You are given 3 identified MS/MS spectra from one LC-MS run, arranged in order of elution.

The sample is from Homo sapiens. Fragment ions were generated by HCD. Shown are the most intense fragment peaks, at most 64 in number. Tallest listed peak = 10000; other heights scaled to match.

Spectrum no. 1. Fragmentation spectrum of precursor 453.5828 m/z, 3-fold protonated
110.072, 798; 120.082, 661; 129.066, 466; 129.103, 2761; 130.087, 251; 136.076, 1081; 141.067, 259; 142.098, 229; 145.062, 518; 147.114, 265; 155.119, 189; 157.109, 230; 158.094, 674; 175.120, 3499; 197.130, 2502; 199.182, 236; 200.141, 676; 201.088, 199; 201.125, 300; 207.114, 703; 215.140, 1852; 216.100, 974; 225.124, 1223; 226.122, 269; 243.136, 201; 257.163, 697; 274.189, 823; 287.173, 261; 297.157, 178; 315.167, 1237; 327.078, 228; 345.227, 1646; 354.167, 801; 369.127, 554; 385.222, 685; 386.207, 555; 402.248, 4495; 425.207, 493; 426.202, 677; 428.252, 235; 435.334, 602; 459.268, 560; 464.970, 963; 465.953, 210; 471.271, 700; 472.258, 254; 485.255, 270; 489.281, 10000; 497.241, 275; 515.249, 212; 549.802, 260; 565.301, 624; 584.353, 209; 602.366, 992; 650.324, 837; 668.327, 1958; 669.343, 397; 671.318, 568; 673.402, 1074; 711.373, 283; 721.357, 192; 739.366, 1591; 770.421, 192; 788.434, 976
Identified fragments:
| m/z | ion |
|---|---|
| 175.120 | y1 +R |
| 274.189 | y2 +V |
| 345.227 | y3 +A |
| 402.248 | y4 +G |
| 489.281 | y5 +S |
| 602.366 | y6 +L |
| 673.402 | y7 +A |
| 788.434 | y8 +D |
| 243.136 | b2 +(ac)-LS |
| 157.109 | y1-H2O |
| 158.094 | y1-NH3 |
| 257.163 | y2-NH3 |
| 385.222 | y4-NH3 |
| 471.271 | y5-H2O |
| 472.258 | y5-NH3 |
| 584.353 | y6-H2O |
| 770.421 | y8-H2O |
| 386.207 | y8-NH3++ |
| 549.802 | y11-H2O++ |
| 225.124 | b2-H2O |
| 425.207 | b4-H2O |
| 668.327 | b6-H2O |
| 739.366 | b7-H2O |
| 215.140 | a2 |
| 129.066 | internal GA |
| 145.062 | internal SG |
| 201.088 | internal AE |
| 201.125 | internal LS |
| 216.100 | internal SGA |
| 315.167 | internal KDA |
| 428.252 | internal KDAL |
Possible sequences:
#1 (ac)-LSAEKDALSGAVR	0.99
Theoretical neutral mass: 1357.7201 Da
Matched intensity: 67%
Precursor neutral mass: 1357.727 Da
Order taken from the database: L1-S2, A3-K5

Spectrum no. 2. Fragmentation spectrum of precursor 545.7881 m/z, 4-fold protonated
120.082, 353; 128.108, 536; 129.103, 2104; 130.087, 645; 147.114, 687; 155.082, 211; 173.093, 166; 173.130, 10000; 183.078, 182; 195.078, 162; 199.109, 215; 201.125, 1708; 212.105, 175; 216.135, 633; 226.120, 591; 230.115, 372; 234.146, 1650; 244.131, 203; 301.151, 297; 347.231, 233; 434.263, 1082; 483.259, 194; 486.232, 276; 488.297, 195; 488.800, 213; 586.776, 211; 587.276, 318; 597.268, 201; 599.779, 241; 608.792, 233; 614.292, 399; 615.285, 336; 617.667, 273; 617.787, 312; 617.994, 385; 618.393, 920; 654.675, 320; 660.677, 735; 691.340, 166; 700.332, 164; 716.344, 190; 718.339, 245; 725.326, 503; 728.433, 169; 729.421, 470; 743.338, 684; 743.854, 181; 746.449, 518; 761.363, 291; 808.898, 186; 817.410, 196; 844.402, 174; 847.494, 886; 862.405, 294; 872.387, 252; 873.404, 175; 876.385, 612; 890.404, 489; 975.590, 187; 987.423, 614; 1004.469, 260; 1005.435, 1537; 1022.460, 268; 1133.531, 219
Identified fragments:
| m/z | ion |
|---|---|
| 147.114 | y1 +K |
| 234.146 | y2 +S |
| 347.231 | y3 +I |
| 434.263 | y4 +S |
| 746.449 | y7 +QAI |
| 847.494 | y8 +T |
| 975.590 | y9 +K |
| 488.297 | y9++ |
| 617.667 | y16+++ |
| 660.677 | y17+++ +E |
| 201.125 | b2 +SL |
| 129.103 | y1-H2O |
| 130.087 | y1-NH3 |
| 216.135 | y2-H2O |
| 728.433 | y7-H2O |
| 729.421 | y7-NH3 |
| 173.130 | a2 |
| 212.105 | internal TQ-H2O |
| 230.115 | internal TQ |
| 244.131 | internal DK |
| 301.151 | internal TQA |
| 486.232 | internal EAER |
| 120.082 | immonium F |
| 488.800 | y9++ isotope |
Possible sequences:
#1 SLEAEREQFDKTQAISISK	0.99
Theoretical neutral mass: 2179.1121 Da
Matched intensity: 64%
Precursor neutral mass: 2179.123 Da
Order taken from the database: S1-L2, A4-D10, Q13-I15

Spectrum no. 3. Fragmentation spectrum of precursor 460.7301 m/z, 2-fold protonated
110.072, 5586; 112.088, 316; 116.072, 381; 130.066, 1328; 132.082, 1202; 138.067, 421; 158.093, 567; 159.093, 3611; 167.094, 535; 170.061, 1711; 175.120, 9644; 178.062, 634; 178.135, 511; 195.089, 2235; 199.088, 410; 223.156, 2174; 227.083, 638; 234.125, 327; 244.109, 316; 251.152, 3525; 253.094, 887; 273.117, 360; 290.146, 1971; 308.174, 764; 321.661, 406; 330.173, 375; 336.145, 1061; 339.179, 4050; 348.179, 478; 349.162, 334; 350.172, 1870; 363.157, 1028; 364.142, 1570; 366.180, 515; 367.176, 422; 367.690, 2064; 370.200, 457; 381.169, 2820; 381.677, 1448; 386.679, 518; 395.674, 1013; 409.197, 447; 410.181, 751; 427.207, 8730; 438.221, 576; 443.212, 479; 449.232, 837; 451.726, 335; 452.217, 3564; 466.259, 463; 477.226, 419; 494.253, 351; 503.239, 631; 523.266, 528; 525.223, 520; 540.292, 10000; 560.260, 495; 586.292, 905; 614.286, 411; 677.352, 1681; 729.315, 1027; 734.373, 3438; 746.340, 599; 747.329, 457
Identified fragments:
| m/z | ion |
|---|---|
| 175.120 | y1 +R |
| 290.146 | y2 +D |
| 427.207 | y3 +H |
| 540.292 | y4 +L |
| 677.352 | y5 +H |
| 339.179 | y5++ |
| 734.373 | y6 +G |
| 367.690 | y6++ |
| 244.109 | b2 +WG |
| 381.169 | b3 +H |
| 494.253 | b4 +L |
| 746.340 | b6 +HD |
| 158.093 | y1-NH3 |
| 409.197 | y3-H2O |
| 410.181 | y3-NH3 |
| 523.266 | y4-NH3 |
| 330.173 | y5-H2O++ |
| 363.157 | b3-H2O |
| 466.259 | a4 |
| 451.726 | precursor-H2O++ |
| 452.217 | precursor-NH3++ |
| 167.094 | internal GH-CO |
| 195.089 | internal GH |
| 223.156 | internal HL-CO |
| 251.152 | internal HL |
| 253.094 | internal HD |
| 308.174 | internal GHL |
| 366.180 | internal LHD |
| 503.239 | internal HLHD |
| 110.072 | immonium H |
| 112.088 | immonium R-NH3 |
| 159.093 | immonium W |
Possible sequences:
#1 WGHLHDR	0.99
Theoretical neutral mass: 919.4413 Da
Matched intensity: 76%
Precursor neutral mass: 919.446 Da
Order taken from the database: none